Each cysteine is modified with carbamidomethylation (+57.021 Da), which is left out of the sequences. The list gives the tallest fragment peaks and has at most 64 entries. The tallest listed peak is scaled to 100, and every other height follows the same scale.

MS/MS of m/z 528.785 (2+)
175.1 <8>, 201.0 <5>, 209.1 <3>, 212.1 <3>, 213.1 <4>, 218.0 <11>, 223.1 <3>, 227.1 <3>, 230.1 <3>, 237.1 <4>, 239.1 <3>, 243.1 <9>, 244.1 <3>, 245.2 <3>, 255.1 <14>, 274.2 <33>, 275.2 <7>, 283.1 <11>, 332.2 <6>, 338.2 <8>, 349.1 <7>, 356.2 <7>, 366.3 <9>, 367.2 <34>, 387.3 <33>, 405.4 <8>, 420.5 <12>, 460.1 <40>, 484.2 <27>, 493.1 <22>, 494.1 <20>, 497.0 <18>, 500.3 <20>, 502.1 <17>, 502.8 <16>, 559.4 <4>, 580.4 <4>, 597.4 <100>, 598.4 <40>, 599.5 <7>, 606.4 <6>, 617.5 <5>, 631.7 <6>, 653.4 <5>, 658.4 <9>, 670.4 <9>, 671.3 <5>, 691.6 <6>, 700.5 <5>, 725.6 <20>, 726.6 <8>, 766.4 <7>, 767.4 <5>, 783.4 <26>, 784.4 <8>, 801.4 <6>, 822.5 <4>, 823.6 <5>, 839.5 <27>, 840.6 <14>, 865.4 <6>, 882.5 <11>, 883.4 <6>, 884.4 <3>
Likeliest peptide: GCNQPLIVR
Certainty: firm, 99%
Close rivals: n/a
Calculated monoisotopic mass: 1055.5546 Da; Bond coverage: 6 of 8
Identified fragments:
mz,ion
175.1,y1
274.2,y2
387.3,y3
597.4,y5
725.6,y6
839.5,y7
420.5,y7²⁺
218.0,b2
332.2,b3
460.1,b4
670.4,b6
783.4,b7
882.5,b8
580.4,y5-NH3
822.5,y7-NH3
766.4,b7-NH3
865.4,b8-NH3
500.3,y4 or y8²⁺
598.4,y5+i
671.3,b6+i
726.6,y6+i
784.4,b7+i
840.6,y7+i
883.4,b8+i

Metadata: The origin of the sample is Arabidopsis thaliana. The protein sample was treated with trypsin for digestion. Instrument for these spectra: LTQ Orbitrap Velos. Expect fragment mass errors of up to 0.5 m/z.